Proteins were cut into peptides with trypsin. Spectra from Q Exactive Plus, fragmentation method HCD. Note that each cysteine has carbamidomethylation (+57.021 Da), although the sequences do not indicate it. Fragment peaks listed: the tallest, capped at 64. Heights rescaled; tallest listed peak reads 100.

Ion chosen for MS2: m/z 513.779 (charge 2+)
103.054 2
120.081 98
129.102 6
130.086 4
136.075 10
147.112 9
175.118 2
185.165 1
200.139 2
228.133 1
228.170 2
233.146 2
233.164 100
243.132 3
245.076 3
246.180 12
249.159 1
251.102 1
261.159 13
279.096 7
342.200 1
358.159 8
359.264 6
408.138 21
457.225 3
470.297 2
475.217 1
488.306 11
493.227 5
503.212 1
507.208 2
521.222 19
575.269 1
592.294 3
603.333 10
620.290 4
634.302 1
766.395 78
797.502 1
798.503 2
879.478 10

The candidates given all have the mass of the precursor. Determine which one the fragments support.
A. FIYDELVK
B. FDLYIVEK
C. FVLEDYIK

A, namely FIYDELVK. Matching the b and y ions to the spectrum gives 8 for A, 3 for B and 2 for C.

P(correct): 0.99
Fragment ions: 233.164 -> a(2), 120.081 -> F immonium, 766.395 -> y(6), 408.138 -> internal YDE, 521.222 -> internal IYDE, 261.159 -> b(2), 246.180 -> y(2), 488.306 -> y(4), 879.478 -> y(7), 603.333 -> y(5), 136.075 -> Y immonium, 147.112 -> y(1), 358.159 -> internal DEL, 279.096 -> internal YD, 359.264 -> y(3), 129.102 -> y(1)-18, 130.086 -> y(1)-17, 457.225 -> internal DELV, 243.132 -> internal EL, 245.076 -> internal DE, 470.297 -> y(4)-18, 228.170 -> y(2)-18, 251.102 -> internal YD-28, 342.200 -> internal ELV